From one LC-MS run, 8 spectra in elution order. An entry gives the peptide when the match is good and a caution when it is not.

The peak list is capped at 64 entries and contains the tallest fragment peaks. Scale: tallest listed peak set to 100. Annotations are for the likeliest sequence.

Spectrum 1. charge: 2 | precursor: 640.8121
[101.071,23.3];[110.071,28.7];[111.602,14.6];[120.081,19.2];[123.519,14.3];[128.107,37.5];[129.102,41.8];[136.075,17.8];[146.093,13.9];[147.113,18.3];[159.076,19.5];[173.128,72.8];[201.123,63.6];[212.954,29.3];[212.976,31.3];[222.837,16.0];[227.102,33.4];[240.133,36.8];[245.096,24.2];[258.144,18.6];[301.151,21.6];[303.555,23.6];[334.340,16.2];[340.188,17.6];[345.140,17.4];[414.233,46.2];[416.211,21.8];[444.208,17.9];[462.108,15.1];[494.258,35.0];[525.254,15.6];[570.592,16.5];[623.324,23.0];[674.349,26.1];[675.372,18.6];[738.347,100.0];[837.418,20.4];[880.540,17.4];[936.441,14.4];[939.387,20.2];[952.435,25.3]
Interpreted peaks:
y1: 147.113
y4: 494.258
y6: 738.347
y7: 837.418
y8: 952.435
b2: 201.123
b3: 258.144
b5: 444.208
y1-H2O: 129.102
y6-CH4SO: 674.349
b3-H2O: 240.133
a2: 173.128
a5: 416.211
int TGAD: 345.140
immonium Y: 136.075
What it could be:
1. VTGADVPM(+15.99)P(+15.99)YAK: 65%

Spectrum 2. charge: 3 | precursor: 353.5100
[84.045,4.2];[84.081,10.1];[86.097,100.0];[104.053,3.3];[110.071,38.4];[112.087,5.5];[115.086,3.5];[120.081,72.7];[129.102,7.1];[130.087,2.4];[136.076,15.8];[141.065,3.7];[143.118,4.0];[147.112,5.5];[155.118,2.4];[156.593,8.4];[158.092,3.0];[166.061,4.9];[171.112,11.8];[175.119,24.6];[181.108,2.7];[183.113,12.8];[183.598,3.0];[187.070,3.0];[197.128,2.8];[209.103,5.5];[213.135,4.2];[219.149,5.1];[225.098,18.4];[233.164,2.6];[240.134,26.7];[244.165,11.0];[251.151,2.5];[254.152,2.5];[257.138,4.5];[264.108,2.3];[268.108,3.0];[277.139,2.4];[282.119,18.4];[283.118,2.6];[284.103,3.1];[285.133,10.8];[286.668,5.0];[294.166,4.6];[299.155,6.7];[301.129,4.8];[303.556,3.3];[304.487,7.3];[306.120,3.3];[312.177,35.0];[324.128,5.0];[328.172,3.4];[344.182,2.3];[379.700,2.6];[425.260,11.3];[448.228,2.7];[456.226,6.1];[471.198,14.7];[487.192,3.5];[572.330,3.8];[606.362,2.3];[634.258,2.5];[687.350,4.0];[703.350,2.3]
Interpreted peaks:
y1: 175.119
y2: 312.177
y2^2+: 156.593
y3: 425.260
y3^2+: 213.135
y4: 572.330
y4^2+: 286.668
y5: 687.350
y5^2+: 344.182
y6^2+: 379.700
y7^2+: 456.226
y7^3+: 304.487
b2: 301.129
b4: 487.192
b5: 634.258
y1-NH3: 158.092
y2-H2O: 294.166
b2-H2O: 283.118
int AD: 187.070
int H(+15.99)A: 225.098
int LH: 251.151
immonium L/I: 86.097
immonium H: 110.071
immonium R-NH3: 112.087
immonium F: 120.081
What it could be:
1. FH(+15.99)ADFLHR: 75%

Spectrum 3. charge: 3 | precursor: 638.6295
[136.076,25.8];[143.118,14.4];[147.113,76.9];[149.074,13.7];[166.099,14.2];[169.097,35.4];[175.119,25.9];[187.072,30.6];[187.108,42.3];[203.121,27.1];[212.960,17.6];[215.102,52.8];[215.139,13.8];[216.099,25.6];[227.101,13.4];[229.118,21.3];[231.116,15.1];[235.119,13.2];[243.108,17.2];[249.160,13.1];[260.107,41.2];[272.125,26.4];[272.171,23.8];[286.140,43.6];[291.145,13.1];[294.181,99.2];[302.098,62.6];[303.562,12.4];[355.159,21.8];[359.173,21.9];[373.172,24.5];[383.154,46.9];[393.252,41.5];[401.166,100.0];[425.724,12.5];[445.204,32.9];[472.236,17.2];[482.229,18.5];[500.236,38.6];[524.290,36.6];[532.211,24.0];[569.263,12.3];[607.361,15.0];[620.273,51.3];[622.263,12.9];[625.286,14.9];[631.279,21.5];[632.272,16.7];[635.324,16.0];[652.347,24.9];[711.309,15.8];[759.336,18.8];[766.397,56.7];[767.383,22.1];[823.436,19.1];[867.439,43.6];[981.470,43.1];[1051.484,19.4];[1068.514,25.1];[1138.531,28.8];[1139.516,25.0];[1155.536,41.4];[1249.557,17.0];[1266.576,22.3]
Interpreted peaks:
y1: 147.113
y2: 294.181
y3: 393.252
y4: 524.290
y5: 652.347
y6: 766.397
y7: 867.439
y8: 981.470
y9: 1068.514
y10: 1155.536
b2: 215.102
b3: 272.125
b4: 401.166
b5: 500.236
b6: 631.279
b7: 759.336
y5-NH3: 635.324
y9-NH3: 1051.484
y10-NH3: 1138.531
y10-H2O^2+: 569.263
y11-NH3: 1266.576
b4-H2O: 383.154
b5-H2O: 482.229
a2: 187.108
a4: 373.172
int GE: 187.072
int VM-CO: 203.121
int QS: 216.099
int EV: 229.118
int VM: 231.116
int NQ: 243.108
int MQ: 260.107
int GEV: 286.140
int N(+0.98)GE: 302.098
int VMQ: 359.173
What it could be:
1. VN(+0.98)GEVMQSSNTNQMVFK: 98%

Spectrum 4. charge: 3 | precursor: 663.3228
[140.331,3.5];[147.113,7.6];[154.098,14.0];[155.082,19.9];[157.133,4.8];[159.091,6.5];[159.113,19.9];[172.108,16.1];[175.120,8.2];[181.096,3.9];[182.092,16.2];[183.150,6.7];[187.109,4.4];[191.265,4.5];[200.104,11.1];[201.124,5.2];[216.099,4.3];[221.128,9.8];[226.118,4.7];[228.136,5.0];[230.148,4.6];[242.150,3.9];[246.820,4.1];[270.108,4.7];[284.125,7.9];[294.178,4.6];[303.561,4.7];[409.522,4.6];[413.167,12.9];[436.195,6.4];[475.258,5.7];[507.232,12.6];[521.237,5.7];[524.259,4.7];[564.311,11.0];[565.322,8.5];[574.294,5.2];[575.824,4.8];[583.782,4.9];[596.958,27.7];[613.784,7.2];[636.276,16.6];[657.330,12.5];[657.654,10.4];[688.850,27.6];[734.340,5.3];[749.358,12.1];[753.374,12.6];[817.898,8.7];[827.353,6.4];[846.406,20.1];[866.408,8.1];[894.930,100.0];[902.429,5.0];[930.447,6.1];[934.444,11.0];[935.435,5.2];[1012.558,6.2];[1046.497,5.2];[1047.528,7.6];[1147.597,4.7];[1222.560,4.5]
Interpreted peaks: none
What it could be: no reliable match

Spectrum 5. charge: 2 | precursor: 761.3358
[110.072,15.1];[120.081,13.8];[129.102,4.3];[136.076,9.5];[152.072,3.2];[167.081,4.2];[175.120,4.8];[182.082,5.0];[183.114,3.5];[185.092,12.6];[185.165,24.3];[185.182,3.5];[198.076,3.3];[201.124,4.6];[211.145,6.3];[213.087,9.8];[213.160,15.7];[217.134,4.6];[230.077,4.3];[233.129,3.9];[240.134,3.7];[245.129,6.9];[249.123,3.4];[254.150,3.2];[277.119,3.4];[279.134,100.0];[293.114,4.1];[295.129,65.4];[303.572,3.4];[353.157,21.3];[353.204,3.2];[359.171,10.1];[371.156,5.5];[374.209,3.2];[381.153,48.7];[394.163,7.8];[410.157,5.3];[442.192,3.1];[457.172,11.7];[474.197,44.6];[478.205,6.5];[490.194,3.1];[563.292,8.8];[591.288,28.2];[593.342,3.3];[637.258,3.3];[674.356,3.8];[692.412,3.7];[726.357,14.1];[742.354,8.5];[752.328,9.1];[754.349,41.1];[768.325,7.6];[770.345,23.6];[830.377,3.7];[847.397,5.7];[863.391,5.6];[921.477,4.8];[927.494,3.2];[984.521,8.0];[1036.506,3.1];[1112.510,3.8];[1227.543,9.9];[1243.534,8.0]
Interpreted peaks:
y1: 182.082
y2: 295.129
y3: 410.157
y6: 768.325
b4: 381.153
b5: 478.205
b6: 591.288
b7: 754.349
b10: 1112.510
b11: 1227.543
y2-H2O: 277.119
a4: 353.157
a6: 563.292
a7: 726.357
parent-H2O^2+: 752.328
int PFN: 359.171
int PLY: 374.209
int PFND: 474.197
int FNDP(+15.99): 490.194
immonium H: 110.072
immonium F: 120.081
immonium Y: 136.076
What it could be:
1. DAGHPLYPFNDP(+15.99)Y: 70%

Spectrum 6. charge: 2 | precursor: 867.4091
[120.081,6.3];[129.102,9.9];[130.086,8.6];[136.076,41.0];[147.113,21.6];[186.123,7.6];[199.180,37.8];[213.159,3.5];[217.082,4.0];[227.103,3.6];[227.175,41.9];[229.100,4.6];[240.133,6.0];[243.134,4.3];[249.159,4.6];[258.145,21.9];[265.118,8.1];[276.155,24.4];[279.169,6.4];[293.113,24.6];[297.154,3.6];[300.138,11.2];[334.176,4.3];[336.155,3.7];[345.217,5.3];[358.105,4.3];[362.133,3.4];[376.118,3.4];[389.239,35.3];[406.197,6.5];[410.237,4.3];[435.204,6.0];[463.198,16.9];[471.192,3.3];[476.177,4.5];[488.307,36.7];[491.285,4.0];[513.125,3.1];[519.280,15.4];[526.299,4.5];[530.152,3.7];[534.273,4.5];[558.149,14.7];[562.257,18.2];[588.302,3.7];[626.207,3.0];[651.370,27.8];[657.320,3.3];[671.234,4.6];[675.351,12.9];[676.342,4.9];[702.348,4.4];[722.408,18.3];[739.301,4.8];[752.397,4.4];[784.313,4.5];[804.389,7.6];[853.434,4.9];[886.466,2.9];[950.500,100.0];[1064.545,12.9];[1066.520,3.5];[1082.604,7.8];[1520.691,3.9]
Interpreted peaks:
y1: 147.113
y2: 276.155
y3: 389.239
y4: 488.307
y5: 651.370
y6: 722.408
y8: 950.500
y9: 1064.545
b2: 227.175
b4: 519.280
b6: 784.313
y1-H2O: 129.102
y1-NH3: 130.086
y2-H2O: 258.145
a2: 199.180
a4: 491.285
int VI: 213.159
int PM: 229.100
int IE: 243.134
int YE-CO: 265.118
int YE: 293.113
int PMA: 300.138
int AYV: 334.176
int LYE: 406.197
int PMAY: 463.198
int YEC(+47.98)N: 558.149
int PMAYVI: 675.351
immonium Y: 136.076
What it could be:
1. LLYEC(+47.98)NPMAYVIEK: 90%

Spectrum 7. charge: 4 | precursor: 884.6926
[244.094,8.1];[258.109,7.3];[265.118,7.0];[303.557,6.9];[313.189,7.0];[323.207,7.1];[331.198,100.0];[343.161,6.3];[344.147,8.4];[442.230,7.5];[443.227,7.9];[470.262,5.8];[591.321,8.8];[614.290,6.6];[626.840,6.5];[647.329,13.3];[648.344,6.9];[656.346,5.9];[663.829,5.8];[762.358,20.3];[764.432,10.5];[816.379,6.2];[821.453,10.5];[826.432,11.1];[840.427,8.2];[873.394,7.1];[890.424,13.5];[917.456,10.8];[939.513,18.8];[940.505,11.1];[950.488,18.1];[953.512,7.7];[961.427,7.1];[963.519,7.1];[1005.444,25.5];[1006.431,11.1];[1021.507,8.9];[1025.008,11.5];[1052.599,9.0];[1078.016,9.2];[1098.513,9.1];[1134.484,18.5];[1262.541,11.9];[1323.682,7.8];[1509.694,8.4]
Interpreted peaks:
y3: 331.198
y6: 647.329
y7: 762.358
y8: 890.424
y9: 1005.444
y10: 1134.484
y12: 1262.541
y21^2+: 1078.016
b4: 343.161
b9: 826.432
b10: 939.513
b11: 1052.599
y3-H2O: 313.189
y4-NH3: 442.230
y8-NH3: 873.394
int DQ: 244.094
int AEG: 258.109
int PPK: 323.207
What it could be:
1. VAGDGALELLLEAAGPPKPTTAAEGAEDQDSTQPSK at M+1: 90%

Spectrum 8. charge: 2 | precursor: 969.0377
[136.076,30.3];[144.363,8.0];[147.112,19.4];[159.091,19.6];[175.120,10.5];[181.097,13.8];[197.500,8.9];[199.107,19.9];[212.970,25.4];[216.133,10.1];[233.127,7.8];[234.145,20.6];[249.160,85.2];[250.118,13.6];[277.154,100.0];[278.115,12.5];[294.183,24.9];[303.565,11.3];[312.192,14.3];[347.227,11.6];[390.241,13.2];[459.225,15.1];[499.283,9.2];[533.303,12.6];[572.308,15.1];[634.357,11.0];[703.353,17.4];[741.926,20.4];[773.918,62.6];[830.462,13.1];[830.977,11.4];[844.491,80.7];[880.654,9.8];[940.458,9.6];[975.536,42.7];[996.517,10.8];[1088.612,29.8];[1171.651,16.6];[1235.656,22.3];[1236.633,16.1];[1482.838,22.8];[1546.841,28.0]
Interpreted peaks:
y1: 147.112
y2: 234.145
y3: 347.227
y4: 533.303
y5: 634.357
y7: 844.491
y8: 975.536
y9: 1088.612
y10: 1235.656
y13: 1546.841
y13^2+: 773.918
y14^2+: 830.462
b2: 277.154
b3: 390.241
y2-H2O: 216.133
y10-CH4SO: 1171.651
y13-CH4SO: 1482.838
y13-CH4SO^2+: 741.926
a2: 249.160
int PT-H2O: 181.097
int PT: 199.107
int IPT-H2O: 294.183
int IPT: 312.192
int PTIM(+15.99): 459.225
int PTIM(+15.99)L: 572.308
int PTIM(+15.99)LM: 703.353
immonium Y: 136.076
immonium W: 159.091
What it could be:
1. YIIPTIM(+15.99)LMPLTWLSK at M+1: 99%

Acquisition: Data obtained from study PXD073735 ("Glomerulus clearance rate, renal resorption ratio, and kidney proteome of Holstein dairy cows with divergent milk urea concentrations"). The sample was taken from Bos taurus. The sample: strain: German Holstein; material: kidney cortex and medulla; medium: total mixed ration, 15% crude protein. Proteins were cut into peptides with trypsin. The mass spectrometer used for acquisition was Q Exactive HF.